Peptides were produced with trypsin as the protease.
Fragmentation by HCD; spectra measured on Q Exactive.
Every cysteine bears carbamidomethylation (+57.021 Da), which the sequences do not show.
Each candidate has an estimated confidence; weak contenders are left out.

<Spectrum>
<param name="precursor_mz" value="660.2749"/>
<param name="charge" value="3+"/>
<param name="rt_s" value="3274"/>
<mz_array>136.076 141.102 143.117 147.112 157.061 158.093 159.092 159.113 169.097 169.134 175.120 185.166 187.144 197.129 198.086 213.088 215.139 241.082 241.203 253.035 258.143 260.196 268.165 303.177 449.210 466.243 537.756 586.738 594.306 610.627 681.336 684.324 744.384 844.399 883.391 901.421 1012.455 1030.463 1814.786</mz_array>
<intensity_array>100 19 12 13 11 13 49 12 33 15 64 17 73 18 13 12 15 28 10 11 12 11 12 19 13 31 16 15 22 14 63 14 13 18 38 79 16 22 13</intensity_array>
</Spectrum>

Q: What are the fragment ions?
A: y1+ +R at 175.120, y2+ +Q at 303.177, y3+ +Y at 466.243, y4+ +Q at 594.306, y5+ +S at 681.336, y6+ +Y at 844.399, y7+ +G at 901.421, y8+ +E at 1030.463, y1-NH3+ at 158.093, y8-H2O+ at 1012.455, imm(Y) at 136.076, imm(W) at 159.092

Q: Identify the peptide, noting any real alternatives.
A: {"WCNSGSQEEGYSQYQR": "99%"}

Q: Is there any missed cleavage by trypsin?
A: It has none.

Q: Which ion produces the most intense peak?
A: It is imm(Y) at m/z 136.076: the immonium ion of tyrosine.

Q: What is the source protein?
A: THO complex subunit 7 (THOC7, Q6I9Y2), residues 37 to 52.